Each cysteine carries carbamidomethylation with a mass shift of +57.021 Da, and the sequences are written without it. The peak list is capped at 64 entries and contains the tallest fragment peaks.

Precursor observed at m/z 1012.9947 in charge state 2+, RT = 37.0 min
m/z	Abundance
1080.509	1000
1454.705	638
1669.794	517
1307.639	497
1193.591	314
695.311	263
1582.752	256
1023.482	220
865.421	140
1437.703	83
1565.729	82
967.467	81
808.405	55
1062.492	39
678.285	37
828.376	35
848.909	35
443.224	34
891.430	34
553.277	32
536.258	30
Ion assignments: y6 695.311; y7 +I 808.405; y8 +G 865.421; y10 +GT 1023.482; y11 +G 1080.509; y12 +L 1193.591; y13 +N 1307.639; y14 +F 1454.705; y15 +Q 1582.752; y16 +S 1669.794; b5 443.224; y6-NH3 678.285; y11-H2O 1062.492; y15-NH3 1565.729; b6-H2O 553.277
Best match: GINASQFNLGGTGIGSFNDR
P(correct): 0.99
Not ruled out: none
Elemental formula: C86H133N27O30
Mass error: +1.8 ppm
Explained intensity: 93%
Bond coverage: 10 of 19
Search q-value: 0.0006

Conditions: In terms of species, the sample is from Arabidopsis thaliana. Sample conditions: strain: Col-0; time: 2.5 weeks growth; medium: soil, 16 hour photoperiod. The proteins were cleaved with trypsin. MS instrument: Q Exactive.